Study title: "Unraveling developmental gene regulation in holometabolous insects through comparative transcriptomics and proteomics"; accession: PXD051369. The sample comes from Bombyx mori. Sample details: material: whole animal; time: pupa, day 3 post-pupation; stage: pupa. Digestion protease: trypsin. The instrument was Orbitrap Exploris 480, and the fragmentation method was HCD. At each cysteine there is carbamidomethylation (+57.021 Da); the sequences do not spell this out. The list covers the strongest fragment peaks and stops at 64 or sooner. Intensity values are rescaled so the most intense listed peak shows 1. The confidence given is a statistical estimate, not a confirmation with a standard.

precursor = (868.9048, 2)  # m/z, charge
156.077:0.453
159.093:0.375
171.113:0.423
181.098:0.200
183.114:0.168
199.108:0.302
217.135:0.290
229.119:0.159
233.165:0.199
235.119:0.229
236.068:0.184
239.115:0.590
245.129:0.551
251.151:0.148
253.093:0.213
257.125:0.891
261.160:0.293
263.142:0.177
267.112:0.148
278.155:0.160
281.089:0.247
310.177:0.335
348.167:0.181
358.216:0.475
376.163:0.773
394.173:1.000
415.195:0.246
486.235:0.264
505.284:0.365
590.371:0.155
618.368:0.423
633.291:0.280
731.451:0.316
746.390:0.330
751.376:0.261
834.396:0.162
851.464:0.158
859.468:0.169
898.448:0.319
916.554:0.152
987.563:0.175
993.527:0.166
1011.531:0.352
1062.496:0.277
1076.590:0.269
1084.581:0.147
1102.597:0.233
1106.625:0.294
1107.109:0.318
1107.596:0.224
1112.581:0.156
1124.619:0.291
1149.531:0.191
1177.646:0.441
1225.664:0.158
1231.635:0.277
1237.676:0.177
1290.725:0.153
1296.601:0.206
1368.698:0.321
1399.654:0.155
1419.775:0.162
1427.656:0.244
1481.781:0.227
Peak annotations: none
Top hit: no confident match
Measured neutral mass: 1735.795 Da